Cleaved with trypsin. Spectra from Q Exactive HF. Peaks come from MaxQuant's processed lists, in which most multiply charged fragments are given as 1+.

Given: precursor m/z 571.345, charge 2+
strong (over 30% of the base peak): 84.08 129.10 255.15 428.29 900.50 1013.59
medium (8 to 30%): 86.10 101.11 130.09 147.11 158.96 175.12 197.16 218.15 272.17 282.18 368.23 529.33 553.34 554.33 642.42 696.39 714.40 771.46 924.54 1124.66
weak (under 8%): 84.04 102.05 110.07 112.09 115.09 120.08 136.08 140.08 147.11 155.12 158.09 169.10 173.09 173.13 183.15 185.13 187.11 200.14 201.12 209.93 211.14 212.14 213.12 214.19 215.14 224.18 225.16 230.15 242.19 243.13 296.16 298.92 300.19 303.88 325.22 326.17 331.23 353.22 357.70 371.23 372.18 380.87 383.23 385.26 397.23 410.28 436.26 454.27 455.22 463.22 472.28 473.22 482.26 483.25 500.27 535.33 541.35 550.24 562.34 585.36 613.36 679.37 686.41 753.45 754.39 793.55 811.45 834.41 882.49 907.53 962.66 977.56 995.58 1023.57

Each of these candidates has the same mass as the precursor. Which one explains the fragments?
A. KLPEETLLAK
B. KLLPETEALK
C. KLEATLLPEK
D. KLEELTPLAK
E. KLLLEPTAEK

Final answer: D, KLEELTPLAK. b and y ions matched: 9 for A, 8 for B, 8 for C, 18 for D and 5 for E.

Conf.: 0.99
What each peak is:
  147.11 y1+
  218.15 y2+
  331.23 y3+
  428.29 y4+
  529.33 y5+
  642.42 y6+
  771.46 y7+
  900.50 y8+
  1013.59 y9+
  242.19 b2+
  371.23 b3+
  500.27 b4+
  613.36 b5+
  714.40 b6+
  357.70 b6++
  811.45 b7+
  924.54 b8+
  995.58 b9+
  129.10 y1-H2O+
  130.09 y1-NH3+
  200.14 y2-H2O+
  201.12 y2-NH3+
  410.28 y4-H2O+
  753.45 y7-H2O+
  882.49 y8-H2O+
  224.18 b2-H2O+
  225.16 b2-NH3+
  353.22 b3-H2O+
  482.26 b4-H2O+
  483.25 b4-NH3+
  696.39 b6-H2O+
  397.23 b7-H2O++
  977.56 b9-H2O+
  101.11 a1+
  214.19 a2+
  585.36 a5+
  686.41 a6+
  562.34 p-H2O++
  183.15 internal-PL-CO
  185.13 internal-LA
  211.14 internal-PL
  215.14 internal-LT
  243.13 internal-LE
  282.18 internal-PLA
  372.18 internal-LEE
  383.23 internal-TPLA
  473.22 internal-EELT
  84.04 imm E-H2O
  84.08 imm K-NH3
  86.10 imm L/I
  102.05 imm E